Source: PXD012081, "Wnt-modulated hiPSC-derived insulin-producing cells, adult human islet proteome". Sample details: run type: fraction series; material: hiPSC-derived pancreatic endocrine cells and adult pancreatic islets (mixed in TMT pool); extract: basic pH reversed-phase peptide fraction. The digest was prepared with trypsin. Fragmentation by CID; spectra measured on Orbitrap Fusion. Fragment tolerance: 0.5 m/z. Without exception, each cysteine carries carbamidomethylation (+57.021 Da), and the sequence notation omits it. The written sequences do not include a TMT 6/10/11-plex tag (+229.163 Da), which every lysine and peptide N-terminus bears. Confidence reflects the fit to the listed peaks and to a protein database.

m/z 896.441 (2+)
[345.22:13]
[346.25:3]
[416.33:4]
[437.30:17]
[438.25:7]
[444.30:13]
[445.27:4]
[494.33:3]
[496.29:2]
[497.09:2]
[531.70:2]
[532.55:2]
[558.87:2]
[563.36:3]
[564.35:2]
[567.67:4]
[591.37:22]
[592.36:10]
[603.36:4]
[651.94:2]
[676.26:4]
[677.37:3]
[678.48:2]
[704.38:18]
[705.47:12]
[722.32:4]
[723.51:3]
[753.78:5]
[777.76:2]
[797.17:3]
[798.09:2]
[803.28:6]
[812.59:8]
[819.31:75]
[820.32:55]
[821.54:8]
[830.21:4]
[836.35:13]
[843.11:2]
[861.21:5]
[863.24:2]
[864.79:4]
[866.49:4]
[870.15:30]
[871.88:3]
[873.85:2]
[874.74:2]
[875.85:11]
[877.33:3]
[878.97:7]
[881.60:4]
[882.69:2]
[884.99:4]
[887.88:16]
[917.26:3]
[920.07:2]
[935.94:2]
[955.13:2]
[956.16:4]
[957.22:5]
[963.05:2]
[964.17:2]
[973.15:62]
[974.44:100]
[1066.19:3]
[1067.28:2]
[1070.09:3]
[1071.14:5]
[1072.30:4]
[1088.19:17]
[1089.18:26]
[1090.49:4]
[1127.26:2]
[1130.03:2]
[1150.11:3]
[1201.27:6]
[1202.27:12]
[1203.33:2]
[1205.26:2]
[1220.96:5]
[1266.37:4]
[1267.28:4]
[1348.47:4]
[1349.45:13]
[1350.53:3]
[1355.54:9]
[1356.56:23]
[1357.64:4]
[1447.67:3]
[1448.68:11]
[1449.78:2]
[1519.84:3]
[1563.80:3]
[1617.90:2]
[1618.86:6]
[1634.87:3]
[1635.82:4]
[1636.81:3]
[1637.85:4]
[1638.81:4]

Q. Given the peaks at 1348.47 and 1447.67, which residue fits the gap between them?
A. The match is valine (V): gap 99.20, residue mass 99.07.

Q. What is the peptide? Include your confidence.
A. DVMEDAVEDRLDR
Estimated confidence: 0.95

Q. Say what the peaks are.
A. 345.22: b1, 416.33: a2, 444.30: b2, 445.27: b2 13C, 676.26: a4, 704.38: b4, 803.28: y6, 819.31: b5, 973.15: y8, 1348.47: y11, 1447.67: y12

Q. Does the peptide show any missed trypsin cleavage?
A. The sequence shows 1: after R10.

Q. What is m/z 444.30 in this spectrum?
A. Peak at m/z 444.30, assigned b2: the first 2 residues (DV), charge 1+.